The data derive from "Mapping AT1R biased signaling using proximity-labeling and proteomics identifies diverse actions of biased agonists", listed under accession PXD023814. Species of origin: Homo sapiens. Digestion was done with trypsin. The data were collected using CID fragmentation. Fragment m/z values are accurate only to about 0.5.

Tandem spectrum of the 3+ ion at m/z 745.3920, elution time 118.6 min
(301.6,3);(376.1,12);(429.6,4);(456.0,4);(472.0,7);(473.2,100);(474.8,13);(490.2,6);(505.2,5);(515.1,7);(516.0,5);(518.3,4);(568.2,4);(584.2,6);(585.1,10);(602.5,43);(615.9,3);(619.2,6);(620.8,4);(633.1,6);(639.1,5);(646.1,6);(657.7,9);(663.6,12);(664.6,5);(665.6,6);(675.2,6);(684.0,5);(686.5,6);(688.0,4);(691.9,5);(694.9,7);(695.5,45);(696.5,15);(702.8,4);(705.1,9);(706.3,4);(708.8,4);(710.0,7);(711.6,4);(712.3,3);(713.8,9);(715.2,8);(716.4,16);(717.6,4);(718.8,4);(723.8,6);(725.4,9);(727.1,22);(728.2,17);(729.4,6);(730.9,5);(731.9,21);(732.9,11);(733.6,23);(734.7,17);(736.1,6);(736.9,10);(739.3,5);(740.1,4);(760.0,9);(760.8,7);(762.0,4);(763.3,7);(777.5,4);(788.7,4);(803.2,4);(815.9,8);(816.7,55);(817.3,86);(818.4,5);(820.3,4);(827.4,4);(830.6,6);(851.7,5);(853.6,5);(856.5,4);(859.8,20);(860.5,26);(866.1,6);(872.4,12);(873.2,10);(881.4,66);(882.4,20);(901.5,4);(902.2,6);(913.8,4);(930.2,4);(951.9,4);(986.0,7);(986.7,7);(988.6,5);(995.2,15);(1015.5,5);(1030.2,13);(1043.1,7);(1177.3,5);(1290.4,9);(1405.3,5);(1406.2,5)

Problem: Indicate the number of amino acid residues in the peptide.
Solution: Residue count: 15.

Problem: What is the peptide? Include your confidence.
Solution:
  [TMT6plex]-QEEDGLEFLDNLEPK[TMT6plex] (secure)

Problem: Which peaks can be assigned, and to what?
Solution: {"376.1": "y1", "473.2": "y2", "585.1": "y3-NH3", "602.5": "y3 or y8++", "817.3": "b12++", "872.4": "b13-H2O++", "881.4": "b13++", "901.5": "b6", "1030.2": "b7", "1290.4": "b9"}